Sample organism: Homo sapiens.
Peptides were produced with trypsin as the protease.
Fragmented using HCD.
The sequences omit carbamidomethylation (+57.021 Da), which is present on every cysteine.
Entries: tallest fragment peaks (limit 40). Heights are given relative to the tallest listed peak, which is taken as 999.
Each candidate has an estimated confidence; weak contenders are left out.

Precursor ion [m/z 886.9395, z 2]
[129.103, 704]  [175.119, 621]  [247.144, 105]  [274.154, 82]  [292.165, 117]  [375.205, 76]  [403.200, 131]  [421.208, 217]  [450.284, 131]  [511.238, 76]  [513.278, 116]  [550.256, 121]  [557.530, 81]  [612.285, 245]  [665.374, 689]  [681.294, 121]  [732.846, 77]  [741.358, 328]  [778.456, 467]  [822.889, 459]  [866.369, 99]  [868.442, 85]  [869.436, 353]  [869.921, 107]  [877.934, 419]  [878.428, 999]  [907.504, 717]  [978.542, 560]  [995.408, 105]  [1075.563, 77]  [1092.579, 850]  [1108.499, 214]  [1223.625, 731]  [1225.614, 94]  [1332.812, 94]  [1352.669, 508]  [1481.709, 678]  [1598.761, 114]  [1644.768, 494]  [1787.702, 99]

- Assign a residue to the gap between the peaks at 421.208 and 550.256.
  Spacing 129.048 -> glutamate (E), residue mass 129.043.

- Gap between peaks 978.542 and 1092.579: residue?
  Observed 114.037, residue mass 114.043, matched to asparagine (N).

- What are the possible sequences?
  KYEEMNAEISQFKR (near certain, 99%)

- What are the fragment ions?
  y1 175.119
b2-H2O 274.154
b2 292.165
b3-H2O 403.200
b3 421.208
y3 450.284
b4 550.256
y5 665.374
b5 681.294
y12-NH3(2+) 732.846
y12(2+) 741.358
y6 778.456
y13(2+) 822.889
b7 866.369
precursor-H2O(2+) 877.934
precursor-NH3(2+) 878.428
y7 907.504
y8 978.542
b8 995.408
y9-NH3 1075.563
y9 1092.579
b9 1108.499
y10 1223.625
y11 1352.669
y12 1481.709
b13 1598.761
y13 1644.768

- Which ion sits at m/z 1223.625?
  Ion y10 is the peak at m/z 1223.625: the last 10 residues (MNAEISQFKR), charge 1+.

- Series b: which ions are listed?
  b2, b3, b4, b5, b7, b8, b9 and b13.

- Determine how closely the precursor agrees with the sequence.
  The calculated m/z equals 886.9354; accordingly, the error equals +4.6 ppm.

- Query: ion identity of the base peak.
  The m/z 878.428 peak is precursor-NH3(2+), meaning the whole peptide after loss of ammonia.